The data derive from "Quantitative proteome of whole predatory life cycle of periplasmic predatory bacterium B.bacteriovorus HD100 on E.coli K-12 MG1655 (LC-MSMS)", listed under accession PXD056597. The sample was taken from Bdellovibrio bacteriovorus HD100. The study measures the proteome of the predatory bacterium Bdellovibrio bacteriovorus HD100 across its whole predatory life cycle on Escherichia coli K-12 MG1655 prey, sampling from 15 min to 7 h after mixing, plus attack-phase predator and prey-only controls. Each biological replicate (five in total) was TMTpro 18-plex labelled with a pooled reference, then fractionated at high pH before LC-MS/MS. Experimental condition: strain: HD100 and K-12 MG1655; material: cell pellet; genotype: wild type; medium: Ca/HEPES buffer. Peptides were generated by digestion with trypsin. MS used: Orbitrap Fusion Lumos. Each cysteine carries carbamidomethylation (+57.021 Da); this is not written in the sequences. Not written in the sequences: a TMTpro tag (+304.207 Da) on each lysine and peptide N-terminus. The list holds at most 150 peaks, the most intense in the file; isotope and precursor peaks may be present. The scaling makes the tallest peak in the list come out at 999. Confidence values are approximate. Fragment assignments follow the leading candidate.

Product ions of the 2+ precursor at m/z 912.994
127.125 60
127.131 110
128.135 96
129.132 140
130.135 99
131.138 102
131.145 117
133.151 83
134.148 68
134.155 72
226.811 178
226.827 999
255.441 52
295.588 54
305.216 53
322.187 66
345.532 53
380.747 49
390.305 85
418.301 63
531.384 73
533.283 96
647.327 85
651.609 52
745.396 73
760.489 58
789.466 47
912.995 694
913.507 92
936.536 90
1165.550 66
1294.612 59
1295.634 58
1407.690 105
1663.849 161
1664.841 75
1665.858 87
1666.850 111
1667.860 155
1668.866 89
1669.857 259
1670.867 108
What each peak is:
y2 +FR: 322.187
y4 +PN: 533.283
y5 +N: 647.327
y9: 1165.550
y10 +E: 1294.612
y11 +I: 1407.690
b1 +L: 418.301
b2 +I: 531.384
b4 +EE: 789.466
b5 +F: 936.536
a1: 390.305
p 2+: 912.995
intact tag: 305.216
reporter ion: 127.125
reporter ion: 127.131
reporter ion: 128.135
reporter ion: 129.132
reporter ion: 130.135
reporter ion: 131.138
reporter ion: 131.145
reporter ion: 133.151
reporter ion: 134.148
reporter ion: 134.155
Sequence: LIEEFLENPNFR
ID confidence: secure
Calculated mass: 1823.9742 Da
Backbone bonds with an ion: 8 of 11
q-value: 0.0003
Protein match: 23S rRNA methyltransferase (Bd1632, Q6MMJ6)
Protein positions: 37-48
Protein's organism: Bdellovibrio bacteriovorus
Observed mass: 1823.973 Da
Order not fixed by the main ion series: L6-E7, P9-N10, F11-R12